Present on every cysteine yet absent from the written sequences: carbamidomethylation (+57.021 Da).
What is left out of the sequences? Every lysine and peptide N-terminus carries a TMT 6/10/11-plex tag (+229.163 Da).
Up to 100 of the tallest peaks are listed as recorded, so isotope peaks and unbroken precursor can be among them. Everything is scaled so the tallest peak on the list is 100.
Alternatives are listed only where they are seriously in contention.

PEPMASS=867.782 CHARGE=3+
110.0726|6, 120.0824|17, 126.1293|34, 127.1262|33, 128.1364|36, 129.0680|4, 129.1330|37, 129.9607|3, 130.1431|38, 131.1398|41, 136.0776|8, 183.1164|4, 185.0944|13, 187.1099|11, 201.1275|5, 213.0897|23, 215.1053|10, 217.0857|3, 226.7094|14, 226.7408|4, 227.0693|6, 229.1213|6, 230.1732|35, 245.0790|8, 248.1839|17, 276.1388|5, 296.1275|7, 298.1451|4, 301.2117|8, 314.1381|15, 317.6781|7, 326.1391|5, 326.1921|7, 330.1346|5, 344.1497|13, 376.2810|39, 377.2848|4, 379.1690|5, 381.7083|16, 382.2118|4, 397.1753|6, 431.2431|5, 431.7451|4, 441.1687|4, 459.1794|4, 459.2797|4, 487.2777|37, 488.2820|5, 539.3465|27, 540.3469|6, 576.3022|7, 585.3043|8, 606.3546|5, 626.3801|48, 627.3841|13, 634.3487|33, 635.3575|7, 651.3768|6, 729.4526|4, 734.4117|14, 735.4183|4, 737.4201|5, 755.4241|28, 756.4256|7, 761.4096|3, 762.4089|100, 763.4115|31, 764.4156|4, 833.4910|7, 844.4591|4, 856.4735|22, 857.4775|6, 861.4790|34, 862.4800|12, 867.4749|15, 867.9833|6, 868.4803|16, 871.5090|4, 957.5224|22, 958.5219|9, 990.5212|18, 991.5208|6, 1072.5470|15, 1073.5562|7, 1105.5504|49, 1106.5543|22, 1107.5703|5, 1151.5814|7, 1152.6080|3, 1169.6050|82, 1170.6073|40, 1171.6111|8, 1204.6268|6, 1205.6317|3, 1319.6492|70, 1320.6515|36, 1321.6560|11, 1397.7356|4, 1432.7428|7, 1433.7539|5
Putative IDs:
1. AGEFQVEDVDIPDTTESYK (99%)
PTMs: only the fixed ones; Elemental formula: C109[13C]8H179N23[15N]2O41; Explained intensity: 88%; Observed mass: 2600.324 Da
Fragment matches:
762.4089: b5
1169.6050: y8
1319.6492: b10
1105.5504: b8
626.3801: y3
131.1398: reporter ion
1170.6073: y8 isotope
376.2810: y1
130.1431: reporter ion
487.2777: b3
129.1330: reporter ion
1320.6515: b10 isotope
128.1364: reporter ion
230.1732: cleaved tag
861.4790: b6
126.1293: reporter ion
634.3487: b4
127.1262: reporter ion
763.4115: b5 isotope
755.4241: y4
539.3465: y2
213.0897: int(PD)
856.4735: y5
957.5224: y6
1106.5543: b8 isotope
990.5212: b7
120.0824: imm F
1072.5470: y7
314.1381: int(PDT)
734.4117: a5
627.3841: y3 isotope
344.1497: int(VED)
185.0944: int(PD-CO)
862.4800: b6 isotope
1321.6560: b10 2nd isotope
187.1099: int(DV-CO)
215.1053: int(DV)
958.5219: y6 isotope
1171.6111: y8 2nd isotope
136.0776: imm Y
585.3043: y8 2+
245.0790: int(ED)
301.2117: b1
635.3575: b4 isotope
756.4256: y4 isotope
296.1275: int(PDT-H2O)
1073.5562: y7 isotope
833.4910: a6
1432.7428: b11
576.3022: y8-H2O 2+
991.5208: b7 isotope
229.1213: int(VE)
540.3469: y2 isotope
227.0693: int(ED-H2O)
1204.6268: b9
857.4775: y5 isotope
330.1346: int(DVD)
326.1391: int(VED-H2O)
737.4201: y4-H2O
201.1275: int(VE-CO)
606.3546: a4
276.1388: int(FQ)
1433.7539: b11 isotope
488.2820: b3 isotope
1107.5703: b8 2nd isotope
459.1794: int(EDVD)
377.2848: y1 isotope
764.4156: b5 2nd isotope
459.2797: a3
735.4183: a5 isotope
844.4591: b6-NH3
217.0857: int(DT)
1205.6317: b9 isotope

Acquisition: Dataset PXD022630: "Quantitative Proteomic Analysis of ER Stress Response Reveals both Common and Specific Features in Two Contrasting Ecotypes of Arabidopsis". Sample organism: Arabidopsis thaliana. Sample details: material: whole seedlings. The proteins had been digested by trypsin. The measurements used Q Exactive as the mass spectrometer and HCD for fragmentation.